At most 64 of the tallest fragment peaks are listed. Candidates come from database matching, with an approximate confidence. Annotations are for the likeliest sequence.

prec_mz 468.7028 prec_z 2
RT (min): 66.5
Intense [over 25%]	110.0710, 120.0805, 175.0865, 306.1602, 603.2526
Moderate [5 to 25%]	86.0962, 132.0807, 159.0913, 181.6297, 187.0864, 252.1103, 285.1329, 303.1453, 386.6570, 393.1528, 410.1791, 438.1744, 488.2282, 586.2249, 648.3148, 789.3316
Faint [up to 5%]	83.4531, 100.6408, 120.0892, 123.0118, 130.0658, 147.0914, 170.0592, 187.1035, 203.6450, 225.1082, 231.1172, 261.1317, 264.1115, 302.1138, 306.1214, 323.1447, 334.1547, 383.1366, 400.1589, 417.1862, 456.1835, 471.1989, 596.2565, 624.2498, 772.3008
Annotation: 120.0805 [imm. F]; 306.1602 [a2]; 603.2526 [y5]; 110.0710 [imm. H]; 303.1453 [y2]; 159.0913 [imm. W]; 438.1744 [int DANH]; 586.2249 [y5-NH3]; 789.3316 [y6]; 386.6570 [y6-NH3 2+]; 252.1103 [int NH]; 285.1329 [y2-H2O]; 488.2282 [y4]; 334.1547 [b2]; 471.1989 [y4-NH3]; 417.1862 [y3]; 302.1138 [int WD]; 400.1589 [y3-NH3]; 323.1447 [int ANH]; 772.3008 [y6-NH3]
Proposed peptides: {"FWDANHF": "very high, 99%"}
Mods: none; Chemical formula: C46H53N11O11; Matched intensity: 62%; Bond coverage: 5 of 6; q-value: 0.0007; Residues whose order the peaks leave open: H6-F7

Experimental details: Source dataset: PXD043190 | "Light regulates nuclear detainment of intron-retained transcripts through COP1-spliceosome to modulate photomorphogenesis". Sample: Arabidopsis thaliana. Conditions of this sample: genotype: DCS2 overexpression (YFP tag); treatment: immunoprecipitation bait DCS2 (YFP tag). Proteins were proteolysed with trypsin. Peptides were fragmented with HCD and the spectra were recorded on Orbitrap Fusion.